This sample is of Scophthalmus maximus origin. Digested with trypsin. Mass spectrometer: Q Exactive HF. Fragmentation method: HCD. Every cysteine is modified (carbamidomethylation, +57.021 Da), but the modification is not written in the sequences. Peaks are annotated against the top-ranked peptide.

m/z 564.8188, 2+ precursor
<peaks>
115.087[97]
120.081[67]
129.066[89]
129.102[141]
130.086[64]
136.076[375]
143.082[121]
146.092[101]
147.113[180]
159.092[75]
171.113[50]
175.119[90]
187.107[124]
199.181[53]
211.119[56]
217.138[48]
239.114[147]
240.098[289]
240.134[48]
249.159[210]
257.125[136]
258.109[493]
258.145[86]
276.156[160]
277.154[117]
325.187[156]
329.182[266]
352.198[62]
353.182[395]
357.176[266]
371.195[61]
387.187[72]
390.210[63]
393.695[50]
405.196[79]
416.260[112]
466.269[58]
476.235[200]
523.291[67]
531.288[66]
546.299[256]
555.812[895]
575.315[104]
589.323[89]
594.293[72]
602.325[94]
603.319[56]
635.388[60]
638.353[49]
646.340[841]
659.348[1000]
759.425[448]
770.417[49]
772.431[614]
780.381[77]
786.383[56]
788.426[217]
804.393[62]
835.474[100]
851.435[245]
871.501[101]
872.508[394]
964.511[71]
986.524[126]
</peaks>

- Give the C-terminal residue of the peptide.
  Lysine, symbol K.

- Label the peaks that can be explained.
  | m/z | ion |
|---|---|
| 147.113 | y1 +K |
| 276.156 | y2 +E |
| 405.196 | y3 +E |
| 476.235 | y4 +A |
| 589.323 | y5 +L |
| 646.340 | y6 +G |
| 759.425 | y7 +L |
| 872.508 | y8 +L |
| 257.125 | b2 +QQ |
| 129.102 | y1-H2O |
| 130.086 | y1-NH3 |
| 258.145 | y2-H2O |
| 387.187 | y3-H2O |
| 239.114 | b2-H2O |
| 240.098 | b2-NH3 |
| 352.198 | b3-H2O |
| 353.182 | b3-NH3 |
| 466.269 | b4-NH3 |
| 523.291 | b5-NH3 |
| 635.388 | b6-H2O |
| 835.474 | b8-H2O |
| 964.511 | b9-H2O |
| 555.812 | prec-H2O 2+ |
| 171.113 | LG internal |
| 371.195 | GLAE internal |

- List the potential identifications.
  * QQLLGLAEEK	firm
Apparently also in the isolation window: AADVIGADALGR, 2+, precursor 564.80. Ions: b2 143.082, y1 175.119, b3 258.109, b4 357.176, y4 416.260, y5 531.288, y6 602.325, y7 659.348, y8 772.431, y9 871.501, y10 986.524